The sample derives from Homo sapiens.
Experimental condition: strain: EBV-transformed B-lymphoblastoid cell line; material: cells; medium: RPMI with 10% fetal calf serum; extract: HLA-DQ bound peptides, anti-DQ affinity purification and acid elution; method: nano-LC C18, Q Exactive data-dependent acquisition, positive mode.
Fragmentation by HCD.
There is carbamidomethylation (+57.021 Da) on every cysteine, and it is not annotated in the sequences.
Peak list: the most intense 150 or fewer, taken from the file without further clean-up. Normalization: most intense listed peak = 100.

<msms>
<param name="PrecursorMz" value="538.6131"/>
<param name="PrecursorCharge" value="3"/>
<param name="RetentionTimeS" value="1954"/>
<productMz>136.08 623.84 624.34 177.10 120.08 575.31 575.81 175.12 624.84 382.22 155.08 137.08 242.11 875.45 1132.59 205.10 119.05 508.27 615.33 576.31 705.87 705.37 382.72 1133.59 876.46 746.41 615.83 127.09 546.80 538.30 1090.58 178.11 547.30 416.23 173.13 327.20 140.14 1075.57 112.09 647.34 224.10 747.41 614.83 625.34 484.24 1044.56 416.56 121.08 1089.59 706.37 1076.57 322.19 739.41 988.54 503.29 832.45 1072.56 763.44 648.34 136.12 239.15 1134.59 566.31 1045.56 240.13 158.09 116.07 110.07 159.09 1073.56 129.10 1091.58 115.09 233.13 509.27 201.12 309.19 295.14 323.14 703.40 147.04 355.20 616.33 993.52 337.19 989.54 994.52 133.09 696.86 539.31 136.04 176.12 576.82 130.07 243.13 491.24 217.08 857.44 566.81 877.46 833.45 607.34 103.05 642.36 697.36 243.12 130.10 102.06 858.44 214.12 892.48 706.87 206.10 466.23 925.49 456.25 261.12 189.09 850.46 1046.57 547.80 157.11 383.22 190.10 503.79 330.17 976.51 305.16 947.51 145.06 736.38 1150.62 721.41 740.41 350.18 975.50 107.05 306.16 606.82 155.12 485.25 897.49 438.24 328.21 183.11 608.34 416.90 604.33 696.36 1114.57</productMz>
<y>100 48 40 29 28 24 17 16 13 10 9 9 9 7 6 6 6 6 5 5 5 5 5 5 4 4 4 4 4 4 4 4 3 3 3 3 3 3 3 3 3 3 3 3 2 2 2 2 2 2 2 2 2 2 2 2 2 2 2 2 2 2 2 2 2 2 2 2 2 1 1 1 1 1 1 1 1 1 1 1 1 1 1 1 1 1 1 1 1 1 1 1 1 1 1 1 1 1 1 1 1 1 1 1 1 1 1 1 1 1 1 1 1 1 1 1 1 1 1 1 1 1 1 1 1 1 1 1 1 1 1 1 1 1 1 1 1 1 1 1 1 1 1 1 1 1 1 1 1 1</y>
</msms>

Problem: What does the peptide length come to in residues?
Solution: Residues: 13.

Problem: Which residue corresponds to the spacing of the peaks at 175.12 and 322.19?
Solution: The gap equals 147.07 and corresponds to phenylalanine (F), which has a residue mass of 147.07.

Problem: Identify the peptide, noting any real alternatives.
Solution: GFYPGSIEVRWFR
Confidence: 99%

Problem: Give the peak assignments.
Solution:
102.06	imm. E
112.09	imm. R-NH3
120.08	imm. F
121.08	imm. F 13C
127.09	int PG-CO
136.08	imm. Y
137.08	imm. Y 13C
145.06	int GS
155.08	int PG
157.11	y1-H2O
158.09	y1-NH3
159.09	imm. W
173.13	int SI-CO
175.12	y1
176.12	y1 13C
177.10	a2
178.11	a2 13C
183.11	int SI-H2O
201.12	int SI
205.10	b2
206.10	b2 13C
224.10	int PGS-H2O
233.13	int YP-CO
242.11	int PGS
243.12	int PGS 13C
243.13	int IE
261.12	int YP
305.16	y2-NH3
322.19	y2
330.17	int SIE
355.20	int PGSI
382.22	y5²⁺
382.72	y5²⁺ 13C
383.22	y5²⁺ 13C2
416.23	y10³⁺
416.56	y10³⁺ 13C
416.90	y10³⁺ 13C2
484.24	int PGSIE
485.25	int PGSIE 13C
491.24	y3-NH3
503.29	y7²⁺
503.79	y7²⁺ 13C
508.27	y3
509.27	y3 13C
546.80	y8²⁺
547.30	y8²⁺ 13C
547.80	y8²⁺ 13C2
566.31	y9-H2O²⁺
566.81	y9-H2O²⁺ 13C
575.31	y9²⁺
575.81	y9²⁺ 13C
576.31	y9²⁺ 13C2
576.82	y9²⁺ 13C3
614.83	y10-H2O²⁺
615.33	y10-NH3²⁺
615.83	y10-NH3²⁺ 13C
616.33	y10-NH3²⁺ 13C2
623.84	y10²⁺
624.34	y10²⁺ 13C
624.84	y10²⁺ 13C2
625.34	y10²⁺ 13C3
647.34	y4-NH3
648.34	y4-NH3 13C
696.36	y11-H2O²⁺
696.86	y11-NH3²⁺
697.36	y11-NH3²⁺ 13C
705.37	y11²⁺
705.87	y11²⁺ 13C
706.37	y11²⁺ 13C2
706.87	y11²⁺ 13C3
746.41	y5-NH3
747.41	y5-NH3 13C
763.44	y5
875.45	y6-NH3
876.46	y6-NH3 13C
877.46	y6-NH3 13C2
892.48	y6
988.54	y7-NH3
989.54	y7-NH3 13C
1075.57	y8-NH3
1076.57	y8-NH3 13C
1132.59	y9-NH3
1133.59	y9-NH3 13C
1134.59	y9-NH3 13C2